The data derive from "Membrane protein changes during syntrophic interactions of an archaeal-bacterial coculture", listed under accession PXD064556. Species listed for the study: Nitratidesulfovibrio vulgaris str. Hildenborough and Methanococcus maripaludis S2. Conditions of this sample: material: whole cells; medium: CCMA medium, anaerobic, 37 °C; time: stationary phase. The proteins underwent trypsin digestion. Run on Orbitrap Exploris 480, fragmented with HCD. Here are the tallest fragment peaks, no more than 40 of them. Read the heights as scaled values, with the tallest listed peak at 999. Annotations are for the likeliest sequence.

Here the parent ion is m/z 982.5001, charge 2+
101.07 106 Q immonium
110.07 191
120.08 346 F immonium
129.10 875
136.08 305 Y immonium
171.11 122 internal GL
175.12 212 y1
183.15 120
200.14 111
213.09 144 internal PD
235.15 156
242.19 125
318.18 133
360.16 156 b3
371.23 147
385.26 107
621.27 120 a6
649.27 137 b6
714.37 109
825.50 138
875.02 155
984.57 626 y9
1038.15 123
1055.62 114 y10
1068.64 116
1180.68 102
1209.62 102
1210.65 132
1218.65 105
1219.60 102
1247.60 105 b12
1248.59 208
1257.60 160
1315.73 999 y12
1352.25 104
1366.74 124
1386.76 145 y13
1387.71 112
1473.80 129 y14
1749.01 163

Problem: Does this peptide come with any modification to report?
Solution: No, none to report.

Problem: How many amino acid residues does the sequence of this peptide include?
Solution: Peptide length = 18 residues.

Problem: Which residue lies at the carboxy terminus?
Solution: Arginine (R)

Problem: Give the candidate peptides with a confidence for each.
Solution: FPDMSAPYAPGLVQLAMR
Confidence: 99%
Also possible: none

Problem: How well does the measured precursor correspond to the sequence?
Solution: theoretical_mz=982.4921; error=+8.2 ppm.

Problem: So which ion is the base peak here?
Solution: mz=1315.73; ion=y12; description=the last 12 residues (PYAPGLVQLAMR), charge 1+